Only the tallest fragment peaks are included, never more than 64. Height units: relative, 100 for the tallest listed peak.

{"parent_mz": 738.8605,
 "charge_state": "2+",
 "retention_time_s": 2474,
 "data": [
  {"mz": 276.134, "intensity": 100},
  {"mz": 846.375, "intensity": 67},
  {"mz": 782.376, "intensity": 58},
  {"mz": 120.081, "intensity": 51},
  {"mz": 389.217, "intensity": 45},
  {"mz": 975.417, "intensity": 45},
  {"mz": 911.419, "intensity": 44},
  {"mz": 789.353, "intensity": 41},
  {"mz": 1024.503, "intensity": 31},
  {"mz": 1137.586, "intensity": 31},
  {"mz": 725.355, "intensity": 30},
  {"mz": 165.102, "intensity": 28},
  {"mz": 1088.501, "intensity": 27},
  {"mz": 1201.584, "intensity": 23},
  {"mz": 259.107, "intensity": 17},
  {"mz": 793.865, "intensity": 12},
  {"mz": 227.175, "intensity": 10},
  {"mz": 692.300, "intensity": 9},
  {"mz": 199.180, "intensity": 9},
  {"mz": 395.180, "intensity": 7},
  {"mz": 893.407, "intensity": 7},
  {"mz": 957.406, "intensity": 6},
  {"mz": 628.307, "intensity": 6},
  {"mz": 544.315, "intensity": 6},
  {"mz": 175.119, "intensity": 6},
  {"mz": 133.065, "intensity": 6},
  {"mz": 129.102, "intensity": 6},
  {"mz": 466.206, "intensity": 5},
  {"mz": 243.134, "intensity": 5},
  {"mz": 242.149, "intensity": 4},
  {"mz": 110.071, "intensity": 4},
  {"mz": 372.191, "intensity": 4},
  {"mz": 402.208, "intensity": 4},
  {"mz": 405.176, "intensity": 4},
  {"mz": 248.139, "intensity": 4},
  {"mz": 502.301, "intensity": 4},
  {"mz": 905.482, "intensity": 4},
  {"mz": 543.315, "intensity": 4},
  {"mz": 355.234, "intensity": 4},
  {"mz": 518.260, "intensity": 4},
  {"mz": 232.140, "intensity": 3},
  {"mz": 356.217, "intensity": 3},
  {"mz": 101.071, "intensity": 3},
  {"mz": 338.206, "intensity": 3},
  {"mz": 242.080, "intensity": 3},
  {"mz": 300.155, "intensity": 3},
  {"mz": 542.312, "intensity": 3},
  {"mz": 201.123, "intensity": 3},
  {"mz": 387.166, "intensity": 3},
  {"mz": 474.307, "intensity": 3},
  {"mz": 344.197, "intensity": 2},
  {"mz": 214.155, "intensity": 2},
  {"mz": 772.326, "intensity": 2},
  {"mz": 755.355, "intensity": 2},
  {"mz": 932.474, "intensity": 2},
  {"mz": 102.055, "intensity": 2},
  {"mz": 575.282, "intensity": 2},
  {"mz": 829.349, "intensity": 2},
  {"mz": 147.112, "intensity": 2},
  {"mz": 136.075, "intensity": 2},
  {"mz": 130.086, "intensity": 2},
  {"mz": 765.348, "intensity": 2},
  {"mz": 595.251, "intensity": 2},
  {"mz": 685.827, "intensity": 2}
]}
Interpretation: FQLLEGPPESM[Oxidation]GR
Probability correct: 0.99
Modified residues: oxidation on M11
Mass error: -1.0 ppm
Cleavages seen: 10 of 12
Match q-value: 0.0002
Source protein: Rab GDP dissociation inhibitor alpha (GDI1, P31150)
Protein positions: 56-68
Taxon: Homo sapiens
Order taken from the database: F1-Q2, S10-M11
Annotation: 101.07 imm. Q | 102.06 imm. E | 120.08 imm. F | 175.12 y1 | 199.18 internal LL-CO | 214.16 internal QL-CO | 227.18 internal LL | 232.14 y2 | 242.15 internal QL | 243.13 internal LE | 248.14 a2 | 259.11 b2-NH3 | 276.13 b2 | 300.16 internal LEG | 338.21 internal LLE-H2O | 355.23 internal QLL | 356.22 internal LLE | 372.19 b3-NH3 | 389.22 b3 | 395.18 y7^2+ | 402.21 y4-CH4SO | 466.21 y4 | 474.31 a4 | 502.30 b4 | 595.25 y5 | 628.31 y6-CH4SO | 692.30 y6 | 725.36 y7-CH4SO | 772.33 y7-NH3 | 782.38 y8-CH4SO | 789.35 y7 | 829.35 y8-NH3 | 846.38 y8 | 911.42 y9-CH4SO | 957.41 y9-H2O | 975.42 y9 | 1024.50 y10-CH4SO | 1088.50 y10 | 1137.59 y11-CH4SO | 1201.58 y11

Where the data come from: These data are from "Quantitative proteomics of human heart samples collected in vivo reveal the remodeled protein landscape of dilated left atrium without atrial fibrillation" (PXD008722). The sample is from Homo sapiens. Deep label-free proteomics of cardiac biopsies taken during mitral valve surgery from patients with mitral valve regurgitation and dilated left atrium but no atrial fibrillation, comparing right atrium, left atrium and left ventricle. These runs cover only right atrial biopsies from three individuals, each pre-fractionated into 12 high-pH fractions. Conditions of this sample: material: right atrium biopsy; clinical group: mitral valve regurgitation; fraction: 11. The digesting enzyme was trypsin. Spectra from Q Exactive, fragmentation method HCD.